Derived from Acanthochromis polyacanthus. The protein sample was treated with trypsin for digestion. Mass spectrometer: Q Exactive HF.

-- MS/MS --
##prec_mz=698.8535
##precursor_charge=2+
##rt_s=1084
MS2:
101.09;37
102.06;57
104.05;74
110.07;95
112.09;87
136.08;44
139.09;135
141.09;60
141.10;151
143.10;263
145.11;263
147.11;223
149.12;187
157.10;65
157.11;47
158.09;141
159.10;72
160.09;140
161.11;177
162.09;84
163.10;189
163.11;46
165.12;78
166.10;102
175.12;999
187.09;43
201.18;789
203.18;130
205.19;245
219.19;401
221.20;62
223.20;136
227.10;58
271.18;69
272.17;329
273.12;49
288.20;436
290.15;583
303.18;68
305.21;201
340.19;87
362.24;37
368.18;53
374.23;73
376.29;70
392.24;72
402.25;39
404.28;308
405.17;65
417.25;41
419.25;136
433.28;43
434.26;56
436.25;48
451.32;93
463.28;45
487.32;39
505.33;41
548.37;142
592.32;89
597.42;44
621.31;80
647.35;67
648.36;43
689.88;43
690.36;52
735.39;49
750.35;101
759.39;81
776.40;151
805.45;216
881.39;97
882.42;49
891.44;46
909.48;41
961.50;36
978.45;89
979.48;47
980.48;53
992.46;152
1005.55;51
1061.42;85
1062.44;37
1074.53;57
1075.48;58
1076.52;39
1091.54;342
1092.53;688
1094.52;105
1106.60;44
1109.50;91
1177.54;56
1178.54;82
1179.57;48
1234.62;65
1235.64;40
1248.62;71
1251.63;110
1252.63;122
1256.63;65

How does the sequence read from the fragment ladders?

Neutral precursor mass: 1395.692 Da, from m/z 698.8535 at charge 2+.

y fragments, read from the C-terminus, starting with one water and one proton (19.018):
y1 175.12: +156.10 = R
y2 288.20: +113.08 = L/I
y3 417.25: +129.05 = E
y5 647.35: +230.10 = a gap (could be E + T, or M + V, in either order)
y6 776.40: +129.05 = E
y7 891.44: +115.04 = D
y8 978.45: +87.01 = S
Taking the last y ion from MH+ leaves 418.25 = N with the terminal +304.21

Here is the b series, read from the N-terminus and starting from a proton (1.007):
b1 419.25: +418.24 = N with the terminal +304.21
b3 621.31: +202.06 = a gap (could be A + M, or C + V, or D + S, in either order)
b4 750.35: +129.04 = E
b5 881.39: +131.04 = M
b7 1109.50: +228.11 = a gap (could be D + L/I, or E + V, or M + P, in either order)
MH+ minus water minus the last b ion: 269.19 = a gap (could be L/I + R, in either order)

Between the cleavages of b 881.39 and y 417.25, by the precursor mass: 99.07 = V

Matched peptide: [iTRAQ8plex]-NSDEMVELR. Calculated mass: 1395.697 Da. The ladders do not distinguish L from I.

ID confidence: 99%
Fragment ions: 175.12 y1; 288.20 y2; 417.25 y3; 647.35 y5; 776.40 y6; 891.44 y7; 978.45 y8; 419.25 b1; 621.31 b3; 750.35 b4; 881.39 b5; 1109.50 b7; 157.11 y1-H2O; 158.09 y1-NH3; 271.18 y2-NH3; 102.06 immonium E; 104.05 immonium M; 112.09 immonium R-NH3; 305.21 tag ion